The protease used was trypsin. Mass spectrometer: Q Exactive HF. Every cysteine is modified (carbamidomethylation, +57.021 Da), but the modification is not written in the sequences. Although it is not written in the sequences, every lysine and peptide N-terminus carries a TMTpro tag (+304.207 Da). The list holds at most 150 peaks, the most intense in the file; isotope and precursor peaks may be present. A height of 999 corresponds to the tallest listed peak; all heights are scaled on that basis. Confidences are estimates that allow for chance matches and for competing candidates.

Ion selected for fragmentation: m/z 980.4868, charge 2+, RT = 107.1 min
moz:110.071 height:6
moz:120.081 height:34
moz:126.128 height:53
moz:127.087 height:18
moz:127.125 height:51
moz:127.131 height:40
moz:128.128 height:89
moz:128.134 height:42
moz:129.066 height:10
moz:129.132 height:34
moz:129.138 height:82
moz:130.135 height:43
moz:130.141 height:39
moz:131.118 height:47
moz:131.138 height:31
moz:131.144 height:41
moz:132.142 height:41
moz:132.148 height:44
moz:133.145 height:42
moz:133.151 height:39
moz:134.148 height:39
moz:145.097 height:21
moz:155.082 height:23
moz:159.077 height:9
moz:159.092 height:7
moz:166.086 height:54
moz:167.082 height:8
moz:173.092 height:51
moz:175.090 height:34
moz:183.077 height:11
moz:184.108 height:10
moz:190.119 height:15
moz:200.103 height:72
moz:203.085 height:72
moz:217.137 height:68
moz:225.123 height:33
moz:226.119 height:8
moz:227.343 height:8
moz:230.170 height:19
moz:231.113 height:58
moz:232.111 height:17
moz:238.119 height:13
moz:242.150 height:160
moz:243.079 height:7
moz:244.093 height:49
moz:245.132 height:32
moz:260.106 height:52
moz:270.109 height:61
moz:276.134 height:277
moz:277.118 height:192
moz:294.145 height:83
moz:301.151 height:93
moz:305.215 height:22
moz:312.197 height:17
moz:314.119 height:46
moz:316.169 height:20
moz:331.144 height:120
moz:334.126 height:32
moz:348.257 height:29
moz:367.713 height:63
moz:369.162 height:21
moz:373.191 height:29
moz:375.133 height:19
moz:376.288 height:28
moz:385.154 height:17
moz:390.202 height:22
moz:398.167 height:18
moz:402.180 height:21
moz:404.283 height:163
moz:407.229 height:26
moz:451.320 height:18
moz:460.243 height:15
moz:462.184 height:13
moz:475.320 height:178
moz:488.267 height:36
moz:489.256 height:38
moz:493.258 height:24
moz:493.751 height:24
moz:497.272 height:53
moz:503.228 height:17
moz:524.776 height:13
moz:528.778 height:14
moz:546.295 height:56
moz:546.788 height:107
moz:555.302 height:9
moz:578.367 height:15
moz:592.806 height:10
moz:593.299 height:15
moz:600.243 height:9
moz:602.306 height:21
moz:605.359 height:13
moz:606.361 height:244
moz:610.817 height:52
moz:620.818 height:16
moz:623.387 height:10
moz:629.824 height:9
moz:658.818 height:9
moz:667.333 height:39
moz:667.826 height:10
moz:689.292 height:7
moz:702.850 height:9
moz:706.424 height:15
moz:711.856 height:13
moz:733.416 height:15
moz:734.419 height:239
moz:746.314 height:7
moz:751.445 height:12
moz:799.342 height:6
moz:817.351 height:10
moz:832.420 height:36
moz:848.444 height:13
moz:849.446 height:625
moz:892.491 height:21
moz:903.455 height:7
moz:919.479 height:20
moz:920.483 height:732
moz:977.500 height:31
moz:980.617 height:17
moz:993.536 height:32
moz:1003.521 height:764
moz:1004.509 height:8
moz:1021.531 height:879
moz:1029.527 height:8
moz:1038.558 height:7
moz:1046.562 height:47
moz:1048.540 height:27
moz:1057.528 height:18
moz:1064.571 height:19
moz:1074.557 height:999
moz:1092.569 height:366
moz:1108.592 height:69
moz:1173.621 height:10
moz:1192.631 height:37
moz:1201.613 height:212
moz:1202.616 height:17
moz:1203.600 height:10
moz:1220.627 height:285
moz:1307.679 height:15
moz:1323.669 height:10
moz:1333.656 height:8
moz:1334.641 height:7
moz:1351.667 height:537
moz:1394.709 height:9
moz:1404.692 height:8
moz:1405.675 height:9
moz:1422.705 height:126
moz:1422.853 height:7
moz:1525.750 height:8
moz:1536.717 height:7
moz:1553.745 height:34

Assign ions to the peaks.
y1+ at 166.086, y2+ at 294.145, y3+ at 407.229, b1+ at 404.283, b2+ at 475.320, b3+ at 606.361, b4+ at 734.419, b5+ at 849.446, b6+ at 920.483, b7+ at 1021.531, b8+ at 1092.569, b9+ at 1220.627, b10+ at 1351.667, b11+ at 1422.705, b12+ at 1553.745, y2-H2O+ at 276.134, y2-NH3+ at 277.118, y3-NH3+ at 390.202, b5-NH3+ at 832.420, b6-NH3+ at 903.455, b7-H2O+ at 1003.521, b7-NH3+ at 1004.509, b8-H2O+ at 1074.557, b9-NH3+ at 1203.600, b10-H2O+ at 1333.656, b10-NH3+ at 1334.641, b11-H2O+ at 1404.692, b11-NH3+ at 1405.675, b12-NH3+ at 1536.717, a1+ at 376.288, a3+ at 578.367, a4+ at 706.424, a6+ at 892.491, a7+ at 993.536, a8+ at 1064.571, a9+ at 1192.631, a10+ at 1323.669, a11+ at 1394.709, a12+ at 1525.750, internal AT-CO at 145.097, internal AT-H2O at 155.082, internal AT at 173.092, internal AM-CO at 175.090, internal AQ at 200.103, internal AM at 203.085, internal ML-CO at 217.137, internal MQ-CO at 232.111, internal LQ at 242.150, internal QD at 244.093, internal ML at 245.132, internal MQ at 260.106, internal TAQ at 301.151, internal AML at 316.169, internal AMQ at 331.144, internal MAM at 334.126, internal MLQ at 373.191, internal MQD at 375.133, internal AQMA at 402.180, internal QMAM at 462.184, immonium F at 120.081, cleaved tag at 305.215, reporter ion at 126.128, reporter ion at 127.125, reporter ion at 127.131, reporter ion at 128.128, reporter ion at 128.134, reporter ion at 129.132, reporter ion at 129.138, reporter ion at 130.135, reporter ion at 130.141, reporter ion at 131.138, reporter ion at 131.144, reporter ion at 132.142, reporter ion at 132.148, reporter ion at 133.145, reporter ion at 133.151, reporter ion at 134.148

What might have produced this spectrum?
1. VAMQDATAQMAMLQF - firm

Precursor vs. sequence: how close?
The computed m/z is 980.4867; the error is therefore +0.1 ppm.

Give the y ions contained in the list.
y1, y2 and y3.

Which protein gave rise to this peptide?
Aconitate hydratase, mitochondrial (Aco2, Q9ER34), residues 96 to 110.

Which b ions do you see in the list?
b1, b2, b3, b4, b5, b6, b7, b8, b9, b10, b11 and b12.